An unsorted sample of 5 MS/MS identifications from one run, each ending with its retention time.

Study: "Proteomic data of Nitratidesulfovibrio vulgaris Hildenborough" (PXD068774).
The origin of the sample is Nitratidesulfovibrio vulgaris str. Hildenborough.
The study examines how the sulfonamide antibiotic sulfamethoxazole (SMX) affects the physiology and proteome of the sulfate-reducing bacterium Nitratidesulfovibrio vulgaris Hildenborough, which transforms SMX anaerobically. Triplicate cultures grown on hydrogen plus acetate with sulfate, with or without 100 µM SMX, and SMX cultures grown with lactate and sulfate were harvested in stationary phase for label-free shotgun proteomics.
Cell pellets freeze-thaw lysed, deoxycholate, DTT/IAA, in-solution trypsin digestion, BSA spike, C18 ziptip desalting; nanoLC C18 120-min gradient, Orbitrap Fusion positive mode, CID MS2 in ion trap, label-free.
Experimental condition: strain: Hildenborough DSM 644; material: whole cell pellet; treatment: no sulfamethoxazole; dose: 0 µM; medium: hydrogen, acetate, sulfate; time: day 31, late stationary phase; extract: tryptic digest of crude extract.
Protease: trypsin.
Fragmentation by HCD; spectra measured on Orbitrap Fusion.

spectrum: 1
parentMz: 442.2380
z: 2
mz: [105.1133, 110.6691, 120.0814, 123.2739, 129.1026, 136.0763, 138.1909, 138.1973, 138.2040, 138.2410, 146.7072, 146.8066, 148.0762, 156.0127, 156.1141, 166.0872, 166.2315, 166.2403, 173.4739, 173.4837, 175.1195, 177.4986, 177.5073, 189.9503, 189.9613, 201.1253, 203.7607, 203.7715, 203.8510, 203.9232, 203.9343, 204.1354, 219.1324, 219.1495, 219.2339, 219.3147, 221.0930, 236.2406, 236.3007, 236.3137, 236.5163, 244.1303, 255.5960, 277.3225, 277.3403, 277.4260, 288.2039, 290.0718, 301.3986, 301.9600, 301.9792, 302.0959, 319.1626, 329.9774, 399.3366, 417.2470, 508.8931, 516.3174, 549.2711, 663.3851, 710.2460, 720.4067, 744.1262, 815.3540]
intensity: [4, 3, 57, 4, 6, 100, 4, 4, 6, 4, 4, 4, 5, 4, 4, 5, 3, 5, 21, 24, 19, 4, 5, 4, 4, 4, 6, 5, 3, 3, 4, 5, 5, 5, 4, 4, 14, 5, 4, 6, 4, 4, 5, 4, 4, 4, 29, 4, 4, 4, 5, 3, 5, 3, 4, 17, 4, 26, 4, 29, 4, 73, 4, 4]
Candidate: YGFVELR (prob. 99%)
Marked peaks: 136.08 imm Y, 720.41 y6, 120.08 imm F, 663.39 y5, 288.20 y2, 516.32 y4, 175.12 y1, 417.25 y3, 221.09 b2
RT: 55.9 min

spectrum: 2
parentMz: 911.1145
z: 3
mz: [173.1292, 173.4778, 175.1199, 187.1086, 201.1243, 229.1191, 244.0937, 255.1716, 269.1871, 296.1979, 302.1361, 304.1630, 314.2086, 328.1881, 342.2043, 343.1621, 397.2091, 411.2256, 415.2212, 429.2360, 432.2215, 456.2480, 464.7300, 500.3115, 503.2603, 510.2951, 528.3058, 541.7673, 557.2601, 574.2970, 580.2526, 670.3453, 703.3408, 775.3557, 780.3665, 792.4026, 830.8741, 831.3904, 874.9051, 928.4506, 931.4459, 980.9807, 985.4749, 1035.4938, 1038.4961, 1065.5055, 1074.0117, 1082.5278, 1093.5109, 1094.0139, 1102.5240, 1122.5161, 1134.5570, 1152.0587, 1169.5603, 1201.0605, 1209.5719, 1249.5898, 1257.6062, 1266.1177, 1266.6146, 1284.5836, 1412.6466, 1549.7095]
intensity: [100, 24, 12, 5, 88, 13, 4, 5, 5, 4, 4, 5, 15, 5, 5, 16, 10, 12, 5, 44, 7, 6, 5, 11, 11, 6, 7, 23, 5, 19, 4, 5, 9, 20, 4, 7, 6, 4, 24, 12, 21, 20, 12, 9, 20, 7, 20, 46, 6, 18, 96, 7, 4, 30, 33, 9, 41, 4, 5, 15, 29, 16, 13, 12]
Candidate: SLLDVGADVIAQHQDSPGPQEAAQER (prob. 99%)
Marked peaks: 173.13 a2, 1102.52 y21^2, 201.12 b2, 1082.53 y10, 429.24 b4, 1209.57 y23^2, 1169.56 y11, 1152.06 y22^2, 1266.61 y24^2 isotope, 874.91 y16^2, 541.77 y10^2, 931.45 y17^2, 980.98 y18^2, 1038.50 y19^2, 1074.01 y20^2, 775.36 y14^2, 574.30 y5, 1094.01 y21-NH3^2, 1284.58 y12, 343.16 int(DVGA), 314.21 b3, 1266.12 y24^2, 1412.65 y13, 229.12 int(LD), 928.45 y8, 175.12 y1, 1549.71 y14, 411.23 b4-H2O, 985.47 y9, 500.31 a5, 503.26 y4, 1201.06 y23-NH3^2, 703.34 y6, 528.31 b5, 1065.51 y10-NH3, 432.22 y3, 510.30 b5-H2O, 1093.51 y21-H2O^2, 830.87 y15-NH3^2, 304.16 y2, 1257.61 y24-NH3^2, 342.20 int(LLD), 464.73 y8^2, 328.19 int(LDV), 244.09 int(QD), 296.20 b3-H2O
RT: 94.1 min

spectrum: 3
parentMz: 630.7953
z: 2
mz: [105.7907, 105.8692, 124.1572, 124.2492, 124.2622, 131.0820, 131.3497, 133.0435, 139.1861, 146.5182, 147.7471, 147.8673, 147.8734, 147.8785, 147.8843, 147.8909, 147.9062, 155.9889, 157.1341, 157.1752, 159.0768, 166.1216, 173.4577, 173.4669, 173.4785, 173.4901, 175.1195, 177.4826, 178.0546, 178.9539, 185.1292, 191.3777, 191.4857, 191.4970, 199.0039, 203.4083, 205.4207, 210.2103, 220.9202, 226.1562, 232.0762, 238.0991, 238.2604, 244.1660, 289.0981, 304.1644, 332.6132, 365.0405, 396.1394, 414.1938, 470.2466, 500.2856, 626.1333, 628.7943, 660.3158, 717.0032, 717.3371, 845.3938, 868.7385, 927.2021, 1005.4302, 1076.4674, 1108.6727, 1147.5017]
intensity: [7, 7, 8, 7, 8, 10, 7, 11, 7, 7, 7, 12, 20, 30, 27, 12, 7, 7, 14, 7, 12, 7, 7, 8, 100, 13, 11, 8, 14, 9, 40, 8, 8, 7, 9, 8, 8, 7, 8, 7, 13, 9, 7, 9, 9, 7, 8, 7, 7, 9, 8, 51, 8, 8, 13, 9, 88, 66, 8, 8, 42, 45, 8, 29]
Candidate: LAAC(+57.02)QGC(+57.02)PVER (prob. 99%)
Marked peaks: 717.34 y6, 845.39 y7, 500.29 y4, 1076.47 y9, 1005.43 y8, 185.13 b2, 1147.50 y10, 157.13 a2, 660.32 y5, 232.08 int(AC(+57.02)), 175.12 y1, 133.04 imm C(cam), 414.19 y7-H2O^2, 289.10 int(C(+57.02)Q), 304.16 y2
RT: 23.4 min

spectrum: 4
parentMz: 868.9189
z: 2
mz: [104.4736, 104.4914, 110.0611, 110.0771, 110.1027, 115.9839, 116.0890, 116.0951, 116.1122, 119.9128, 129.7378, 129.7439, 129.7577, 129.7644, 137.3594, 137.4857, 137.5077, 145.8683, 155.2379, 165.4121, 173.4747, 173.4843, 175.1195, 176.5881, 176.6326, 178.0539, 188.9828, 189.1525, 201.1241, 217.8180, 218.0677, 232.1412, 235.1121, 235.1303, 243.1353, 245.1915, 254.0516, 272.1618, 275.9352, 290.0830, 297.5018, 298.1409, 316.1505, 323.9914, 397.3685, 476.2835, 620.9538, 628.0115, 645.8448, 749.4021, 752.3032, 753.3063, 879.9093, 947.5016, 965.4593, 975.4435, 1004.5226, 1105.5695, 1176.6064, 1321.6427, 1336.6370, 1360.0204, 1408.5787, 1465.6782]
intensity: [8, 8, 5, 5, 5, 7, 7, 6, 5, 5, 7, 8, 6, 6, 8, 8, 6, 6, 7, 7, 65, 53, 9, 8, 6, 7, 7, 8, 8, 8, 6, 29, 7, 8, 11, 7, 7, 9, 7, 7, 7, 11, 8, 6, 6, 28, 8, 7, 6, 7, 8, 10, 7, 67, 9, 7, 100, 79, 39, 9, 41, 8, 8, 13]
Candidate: SAIEC(+57.02)ATGPTC(+57.02)ISLTR (prob. 99%)
Marked peaks: 1004.52 y9, 1105.57 y10, 947.50 y8, 1336.64 y12, 1176.61 y11, 476.28 y4, 1465.68 y13, 243.14 int(IE), 175.12 y1, 272.16 b3, 201.12 int(IS), 290.08 int(EC(+57.02)), 749.40 y6
RT: 53.0 min

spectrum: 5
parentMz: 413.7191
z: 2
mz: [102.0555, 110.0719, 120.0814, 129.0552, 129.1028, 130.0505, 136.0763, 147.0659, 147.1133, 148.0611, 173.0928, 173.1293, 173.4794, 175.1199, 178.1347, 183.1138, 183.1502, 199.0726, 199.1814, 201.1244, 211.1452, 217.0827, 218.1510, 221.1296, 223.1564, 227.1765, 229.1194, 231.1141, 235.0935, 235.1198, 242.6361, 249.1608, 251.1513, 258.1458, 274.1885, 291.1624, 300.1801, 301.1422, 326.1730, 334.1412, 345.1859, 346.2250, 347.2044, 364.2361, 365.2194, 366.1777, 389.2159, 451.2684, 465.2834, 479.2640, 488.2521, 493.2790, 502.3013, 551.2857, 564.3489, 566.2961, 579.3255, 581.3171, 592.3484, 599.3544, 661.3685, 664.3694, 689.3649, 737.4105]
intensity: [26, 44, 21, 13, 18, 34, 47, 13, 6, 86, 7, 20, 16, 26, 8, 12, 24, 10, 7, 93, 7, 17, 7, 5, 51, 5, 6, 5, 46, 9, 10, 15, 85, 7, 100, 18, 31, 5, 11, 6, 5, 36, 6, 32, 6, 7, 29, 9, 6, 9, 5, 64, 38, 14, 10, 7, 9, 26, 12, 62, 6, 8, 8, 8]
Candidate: HLIEVSE (prob. 99%)
Marked peaks: 148.06 y1, 251.15 b2, 493.28 b4, 223.16 a2, 235.09 y2, 110.07 imm H, 346.23 b3-H2O, 130.05 y1-H2O, 364.24 b3, 102.06 imm E, 217.08 y2-H2O, 592.35 b5, 564.35 a5, 465.28 a4, 661.37 b6-H2O
RT: 41.6 min